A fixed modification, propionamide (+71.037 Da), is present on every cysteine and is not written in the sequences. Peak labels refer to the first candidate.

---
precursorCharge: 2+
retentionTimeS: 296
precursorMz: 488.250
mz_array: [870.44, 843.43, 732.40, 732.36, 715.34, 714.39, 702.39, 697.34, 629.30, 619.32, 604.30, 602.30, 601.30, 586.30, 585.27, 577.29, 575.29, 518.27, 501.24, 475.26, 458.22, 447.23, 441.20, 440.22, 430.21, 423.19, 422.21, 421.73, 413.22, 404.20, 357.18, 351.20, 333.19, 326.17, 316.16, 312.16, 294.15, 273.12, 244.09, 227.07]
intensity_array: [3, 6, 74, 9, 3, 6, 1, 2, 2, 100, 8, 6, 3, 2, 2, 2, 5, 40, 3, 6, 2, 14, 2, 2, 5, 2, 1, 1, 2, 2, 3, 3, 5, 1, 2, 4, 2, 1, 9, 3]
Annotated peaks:
333.19 → y3+
447.23 → y4+
518.27 → y5+
619.32 → y6+
732.40 → y7+
244.09 → b2+
357.18 → b3+
458.22 → b4+
316.16 → y3-NH3+
430.21 → y4-NH3+
501.24 → y5-NH3+
601.30 → y6-H2O+
602.30 → y6-NH3+
714.39 → y7-H2O+
843.43 → y8-NH3+
421.73 → y8-H2O++
227.07 → b2-NH3+
440.22 → b4-H2O+
441.20 → b4-NH3+
Proposed peptide: DQLTANSAR
P(correct): 99%
Monoisotopic mass: 974.4781 Da | Cleavages seen: 5 of 8 | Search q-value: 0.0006 | Protein match: Glial fibrillary acidic protein (GFAP, P14136) | Protein's organism: Homo sapiens | Observed mass: 974.485 Da | Termini: one end was not made by the enzyme

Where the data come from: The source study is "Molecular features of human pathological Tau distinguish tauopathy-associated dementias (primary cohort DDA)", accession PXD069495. The sample comes from Homo sapiens. Recorded for this sample: material: cerebral cortex; clinical group: Alzheimer disease; extract: sarkosyl-insoluble fraction. Enzyme used for proteolysis: trypsin. The experiment used timsTOF Pro as its mass spectrometer.